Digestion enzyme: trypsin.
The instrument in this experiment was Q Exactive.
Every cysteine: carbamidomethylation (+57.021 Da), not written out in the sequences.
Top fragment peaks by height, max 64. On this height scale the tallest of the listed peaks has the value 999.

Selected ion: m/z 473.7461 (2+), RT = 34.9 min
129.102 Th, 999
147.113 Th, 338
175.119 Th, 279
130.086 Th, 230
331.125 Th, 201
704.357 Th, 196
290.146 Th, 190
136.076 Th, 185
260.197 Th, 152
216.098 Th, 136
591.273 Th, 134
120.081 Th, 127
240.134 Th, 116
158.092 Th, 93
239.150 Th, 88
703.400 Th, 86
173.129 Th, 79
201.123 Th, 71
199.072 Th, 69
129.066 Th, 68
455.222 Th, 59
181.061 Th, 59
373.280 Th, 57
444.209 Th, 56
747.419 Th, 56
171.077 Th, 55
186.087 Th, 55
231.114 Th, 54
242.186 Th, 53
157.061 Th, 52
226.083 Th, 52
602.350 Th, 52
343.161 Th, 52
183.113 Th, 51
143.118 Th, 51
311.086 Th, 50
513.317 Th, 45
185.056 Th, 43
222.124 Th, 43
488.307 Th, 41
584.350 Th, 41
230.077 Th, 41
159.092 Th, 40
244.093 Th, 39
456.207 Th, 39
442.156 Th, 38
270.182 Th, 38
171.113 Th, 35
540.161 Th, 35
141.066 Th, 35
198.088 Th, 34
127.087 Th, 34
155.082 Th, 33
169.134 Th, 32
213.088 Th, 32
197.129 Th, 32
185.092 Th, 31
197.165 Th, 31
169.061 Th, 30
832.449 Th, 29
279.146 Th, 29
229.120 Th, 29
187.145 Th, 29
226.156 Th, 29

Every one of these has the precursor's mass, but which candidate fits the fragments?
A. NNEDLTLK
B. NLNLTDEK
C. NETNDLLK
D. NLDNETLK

Best fit: C

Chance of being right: 99%
Fragment annotation:
- y1, 147.113
- y2, 260.197
- y3, 373.280
- y4, 488.307
- y5, 602.350
- y6, 703.400
- y7, 832.449
- b2, 244.093
- y1-H2O, 129.102
- y1-NH3, 130.086
- y2-H2O, 242.186
- b2-H2O, 226.083
- b4-NH3, 442.156
- a2, 216.098
- int(TND), 331.125
- int(NDL), 343.161
- int(TNDL), 444.209